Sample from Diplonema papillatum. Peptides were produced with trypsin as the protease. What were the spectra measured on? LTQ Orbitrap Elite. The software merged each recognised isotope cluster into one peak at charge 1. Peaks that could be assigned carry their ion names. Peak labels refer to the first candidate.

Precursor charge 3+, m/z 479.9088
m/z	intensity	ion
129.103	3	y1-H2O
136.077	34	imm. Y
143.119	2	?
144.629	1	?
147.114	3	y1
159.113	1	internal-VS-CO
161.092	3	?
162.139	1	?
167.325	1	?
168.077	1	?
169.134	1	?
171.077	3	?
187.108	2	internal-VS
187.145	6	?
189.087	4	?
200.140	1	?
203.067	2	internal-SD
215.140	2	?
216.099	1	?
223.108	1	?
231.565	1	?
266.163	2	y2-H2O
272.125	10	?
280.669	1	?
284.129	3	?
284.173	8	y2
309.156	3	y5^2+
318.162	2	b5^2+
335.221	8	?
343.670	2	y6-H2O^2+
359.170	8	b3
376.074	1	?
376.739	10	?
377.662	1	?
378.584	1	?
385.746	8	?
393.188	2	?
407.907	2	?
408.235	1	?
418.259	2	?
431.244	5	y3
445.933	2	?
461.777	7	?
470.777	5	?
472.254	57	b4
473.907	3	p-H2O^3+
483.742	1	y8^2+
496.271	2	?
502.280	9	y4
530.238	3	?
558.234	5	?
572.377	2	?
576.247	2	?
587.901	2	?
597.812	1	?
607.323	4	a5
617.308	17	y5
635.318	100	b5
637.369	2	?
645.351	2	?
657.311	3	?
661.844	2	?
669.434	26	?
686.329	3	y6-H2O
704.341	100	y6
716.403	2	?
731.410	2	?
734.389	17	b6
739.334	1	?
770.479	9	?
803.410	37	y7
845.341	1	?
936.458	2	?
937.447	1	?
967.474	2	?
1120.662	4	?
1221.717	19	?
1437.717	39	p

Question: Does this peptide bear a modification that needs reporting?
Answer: No modification to report.

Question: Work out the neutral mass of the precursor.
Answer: 1436.705 Da, calculated as (m/z − 1.00728) × 3.

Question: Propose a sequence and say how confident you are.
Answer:
1) RSDLYVSDAFHK - 99%

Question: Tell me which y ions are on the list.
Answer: y1, y2, y3, y4, y5, y6, y7 and y8.